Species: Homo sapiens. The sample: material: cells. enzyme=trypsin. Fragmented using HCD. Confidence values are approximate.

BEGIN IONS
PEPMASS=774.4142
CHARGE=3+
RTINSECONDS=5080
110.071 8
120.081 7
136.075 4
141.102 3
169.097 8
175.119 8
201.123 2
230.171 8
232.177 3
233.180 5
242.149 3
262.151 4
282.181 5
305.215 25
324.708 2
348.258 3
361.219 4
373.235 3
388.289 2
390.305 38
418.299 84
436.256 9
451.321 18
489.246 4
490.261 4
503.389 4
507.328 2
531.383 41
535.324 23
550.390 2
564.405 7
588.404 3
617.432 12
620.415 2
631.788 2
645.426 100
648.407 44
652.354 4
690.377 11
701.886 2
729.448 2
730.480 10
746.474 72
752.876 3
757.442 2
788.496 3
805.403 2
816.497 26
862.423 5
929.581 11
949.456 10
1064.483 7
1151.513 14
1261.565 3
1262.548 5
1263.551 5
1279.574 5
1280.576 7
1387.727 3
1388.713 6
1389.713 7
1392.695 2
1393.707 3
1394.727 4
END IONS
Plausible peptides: {"(+304.21)-MVIPALIQSDSGDSIEVSR": "99%"}
Chemical formula: C93[13C]7H170N24[15N]2O34S | Precursor error: -2.6 ppm | Matched intensity: 33% | Cleavages seen: 16 of 18 | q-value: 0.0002 | From protein: HEAT repeat-containing protein 1 (HEATR1, Q9H583) | Protein positions: 1352-1370 | Residues the ladder does not order: P4-A5, S14-I15
Annotation: 175.12 y1; 262.15 y2; 361.22 y3; 490.26 y4; 690.38 y6; 805.40 y7; 862.42 y8; 949.46 y9; 1064.48 y10; 1151.51 y11; 1279.57 y12; 436.26 b1; 535.32 b2; 648.41 b3; 816.50 b5; 929.58 b6; 1261.57 y12-H2O; 1262.55 y12-NH3; 507.33 a2; 620.42 a3; 788.50 a5; 282.18 int(IPA); 305.22 tag ion; 1263.55 y12-NH3 M+1; 1280.58 y12 M+1